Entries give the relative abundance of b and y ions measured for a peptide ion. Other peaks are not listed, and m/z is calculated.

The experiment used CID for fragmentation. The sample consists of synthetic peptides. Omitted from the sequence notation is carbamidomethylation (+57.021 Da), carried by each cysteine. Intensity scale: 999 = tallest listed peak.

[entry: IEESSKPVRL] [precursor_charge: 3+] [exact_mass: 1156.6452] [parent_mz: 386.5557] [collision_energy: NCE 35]
1. 132.1019 : 4 y1
2. 243.1339 : 229 b2
3. 288.2030 : 3 y2
4. 306.7132 : 7 y5^2
5. 337.6714 : 30 b6^2
6. 350.2292 : 8 y6^2
7. 372.1765 : 12 b3
8. 393.7452 : 54 y7^2
9. 435.7320 : 1 b8^2
10. 458.2665 : 620 y8^2
11. 459.2086 : 306 b4
12. 484.3242 : 129 y4
13. 513.7825 : 120 b9^2
14. 522.7878 : 999 y9^2
15. 546.2406 : 7 b5
16. 612.4191 : 2 y5
17. 674.3356 : 6 b6
18. 699.4512 : 2 y6
19. 786.4832 : 2 y7
20. 870.4567 : 1 b8
21. 915.5258 : 1 y8

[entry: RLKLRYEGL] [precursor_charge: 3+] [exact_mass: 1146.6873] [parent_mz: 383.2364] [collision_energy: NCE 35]
1. 132.1019 : 49 y1
2. 189.1234 : 40 y2
3. 256.1894 : 12 b4^2
4. 270.1924 : 17 b2
5. 318.1660 : 4 y3
6. 319.1689 : 1 y5^2
7. 334.2399 : 33 b5^2
8. 375.7109 : 7 y6^2
9. 398.2874 : 27 b3
10. 415.7716 : 33 b6^2
11. 439.7584 : 4 y7^2
12. 480.2929 : 233 b7^2
13. 481.2293 : 100 y4
14. 496.3004 : 8 y8^2
15. 508.8036 : 999 b8^2
16. 511.3715 : 2 b4
17. 637.3304 : 15 y5
18. 667.4726 : 1 b5
19. 750.4145 : 8 y6
20. 878.5094 : 1 y7
21. 991.5935 : 1 y8

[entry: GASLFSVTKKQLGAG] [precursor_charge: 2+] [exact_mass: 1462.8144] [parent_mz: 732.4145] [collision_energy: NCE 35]
1. 216.0979 : 46 b3
2. 317.1819 : 71 y4
3. 329.1819 : 72 b4
4. 351.2189 : 11 y7^2
5. 401.7427 : 26 y8^2
6. 445.2405 : 73 y5
7. 446.2504 : 28 b9^2
8. 451.2769 : 22 y9^2
9. 476.2504 : 129 b5
10. 494.7929 : 116 y10^2
11. 510.2979 : 30 b10^2
12. 563.2824 : 77 b6
13. 568.3271 : 434 y11^2
14. 573.3355 : 610 y6
15. 574.3271 : 260 b11^2
16. 624.8691 : 267 y12^2
17. 630.8691 : 540 b12^2
18. 659.3799 : 255 b13^2
19. 662.3508 : 129 b7
20. 668.3852 : 573 y13^2
21. 694.8984 : 458 b14^2
22. 701.4304 : 471 y7
23. 703.9037 : 101 y14^2
24. 763.3985 : 74 b8
25. 802.4781 : 998 y8
26. 891.4935 : 128 b9
27. 901.5466 : 421 y9
28. 988.5786 : 999 y10
29. 1019.5884 : 290 b10
30. 1135.6470 : 497 y11
31. 1147.6470 : 229 b11
32. 1248.7311 : 16 y12
33. 1260.7311 : 36 b12
34. 1317.7526 : 5 b13
35. 1335.7631 : 6 y13

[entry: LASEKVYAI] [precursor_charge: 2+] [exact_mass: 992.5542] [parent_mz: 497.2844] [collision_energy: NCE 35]
1. 185.1284 : 279 b2
2. 203.1390 : 128 y2
3. 265.1526 : 1 b5^2
4. 272.1605 : 30 b3
5. 297.1865 : 1 y5^2
6. 361.7078 : 1 y6^2
7. 366.2024 : 84 y3
8. 396.2185 : 229 b7^2
9. 401.2031 : 36 b4
10. 405.2238 : 98 y7^2
11. 431.7371 : 181 b8^2
12. 440.7424 : 14 y8^2
13. 465.2708 : 64 y4
14. 529.2980 : 33 b5
15. 593.3657 : 81 y5
16. 628.3665 : 124 b6
17. 722.4083 : 62 y6
18. 791.4298 : 263 b7
19. 809.4404 : 999 y7
20. 862.4669 : 578 b8
21. 880.4775 : 82 y8

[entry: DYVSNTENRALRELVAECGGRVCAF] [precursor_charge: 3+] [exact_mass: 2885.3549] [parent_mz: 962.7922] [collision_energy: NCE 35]
1. 279.0975 : 43 b2
2. 355.1761 : 28 y6^2
3. 378.1660 : 57 b3
4. 383.6869 : 11 y7^2
5. 397.1540 : 48 y3
6. 465.1980 : 24 b4
7. 496.2224 : 26 y4
8. 528.2235 : 21 y9^2
9. 540.2413 : 43 b9^2
10. 575.7598 : 30 b10^2
11. 579.2409 : 29 b5
12. 613.2762 : 30 y11^2
13. 632.3018 : 24 b11^2
14. 652.3235 : 109 y5
15. 680.2886 : 72 b6
16. 709.3450 : 102 y6
17. 710.3524 : 330 b12^2
18. 734.3396 : 67 y13^2
19. 766.3665 : 470 y7
20. 774.8737 : 289 b13^2
21. 809.3312 : 125 b7
22. 812.3901 : 179 y14^2
23. 831.4157 : 342 b14^2
24. 868.9322 : 172 y15^2
25. 880.9500 : 598 b15^2
26. 904.4507 : 526 y16^2
27. 916.4685 : 182 b16^2
28. 923.3741 : 228 b8
29. 926.3971 : 999 y8
30. 980.9898 : 598 b17^2
31. 982.5013 : 143 y17^2
32. 1039.5227 : 332 y18^2
33. 1055.4397 : 325 y9
34. 1061.0051 : 110 b18^2
35. 1079.4752 : 114 b9
36. 1089.5159 : 110 b19^2
37. 1118.0266 : 198 b20^2
38. 1126.4768 : 657 y10
39. 1150.5123 : 99 b10
40. 1154.5679 : 140 y20^2
41. 1211.5894 : 94 y21^2
42. 1225.5453 : 545 y11
43. 1255.1053 : 67 y22^2
44. 1263.5964 : 105 b11
45. 1304.6395 : 60 y23^2
46. 1325.6267 : 32 b23^2
47. 1338.6293 : 328 y12
48. 1419.6975 : 9 b12
49. 1467.6719 : 214 y13
50. 1548.7401 : 17 b13
51. 1623.7729 : 8 y14
52. 1661.8242 : 6 b14
53. 1736.8571 : 3 y15

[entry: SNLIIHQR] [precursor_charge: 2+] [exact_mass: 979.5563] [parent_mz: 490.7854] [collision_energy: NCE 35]
1. 175.1190 : 56 y1
2. 202.0822 : 322 b2
3. 277.1639 : 27 y4^2
4. 303.1775 : 212 y2
5. 315.1663 : 474 b3
6. 333.7059 : 45 y5^2
7. 390.2480 : 331 y6^2
8. 403.7296 : 23 b7^2
9. 428.2504 : 258 b4
10. 440.2365 : 542 y3
11. 447.2694 : 116 y7^2
12. 541.3344 : 78 b5
13. 553.3205 : 999 y4
14. 666.4045 : 589 y5
15. 678.3933 : 153 b6
16. 779.4886 : 154 y6
17. 806.4519 : 58 b7
18. 893.5316 : 4 y7

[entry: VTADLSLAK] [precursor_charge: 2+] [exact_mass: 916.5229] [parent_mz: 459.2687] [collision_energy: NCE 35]
1. 147.1128 : 11 y1
2. 201.1234 : 255 b2
3. 218.1499 : 11 y2
4. 266.1787 : 1 y5^2
5. 272.1605 : 18 b3
6. 323.6921 : 2 y6^2
7. 331.2340 : 12 y3
8. 359.2107 : 34 y7^2
9. 387.1874 : 23 b4
10. 409.7346 : 36 y8^2
11. 418.2660 : 44 y4
12. 500.2715 : 19 b5
13. 531.3501 : 47 y5
14. 587.3035 : 7 b6
15. 646.3770 : 99 y6
16. 700.3876 : 14 b7
17. 717.4141 : 999 y7
18. 771.4247 : 26 b8
19. 818.4618 : 154 y8